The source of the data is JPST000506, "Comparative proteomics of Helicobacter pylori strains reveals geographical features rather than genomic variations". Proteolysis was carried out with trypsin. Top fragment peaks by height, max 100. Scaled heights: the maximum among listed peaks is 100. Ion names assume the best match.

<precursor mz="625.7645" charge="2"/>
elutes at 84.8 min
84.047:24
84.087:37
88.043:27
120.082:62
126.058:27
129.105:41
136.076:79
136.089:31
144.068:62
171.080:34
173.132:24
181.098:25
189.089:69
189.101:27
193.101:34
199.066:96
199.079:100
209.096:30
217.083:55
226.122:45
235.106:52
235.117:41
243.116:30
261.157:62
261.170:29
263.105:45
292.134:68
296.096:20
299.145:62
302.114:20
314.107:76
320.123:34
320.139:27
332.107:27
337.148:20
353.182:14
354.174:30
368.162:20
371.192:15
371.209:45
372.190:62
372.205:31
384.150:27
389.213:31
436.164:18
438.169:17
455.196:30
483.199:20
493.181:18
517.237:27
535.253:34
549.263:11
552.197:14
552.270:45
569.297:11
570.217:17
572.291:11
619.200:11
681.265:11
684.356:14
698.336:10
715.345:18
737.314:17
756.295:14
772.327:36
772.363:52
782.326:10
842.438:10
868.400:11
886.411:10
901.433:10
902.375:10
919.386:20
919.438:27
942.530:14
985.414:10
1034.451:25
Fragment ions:
120.08 → imm. F
136.08 → imm. Y
189.09 → a2
217.08 → b2
261.16 → y2
320.12 → int. DFG
332.11 → b3
368.16 → int. FGY
372.19 → y3-17
389.21 → y3
455.20 → int. YYQ
535.25 → y4-17
552.27 → y4
681.27 → b6-18
715.35 → y5
772.36 → y6
919.44 → y7
1034.45 → y8
Proposed sequence: DTDFGYYQNK, probability 99%
Calculated mass: 1249.5251 Da | Matched intensity: 31% | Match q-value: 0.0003 | Stretches of unproven order: D1-T2, N9-K10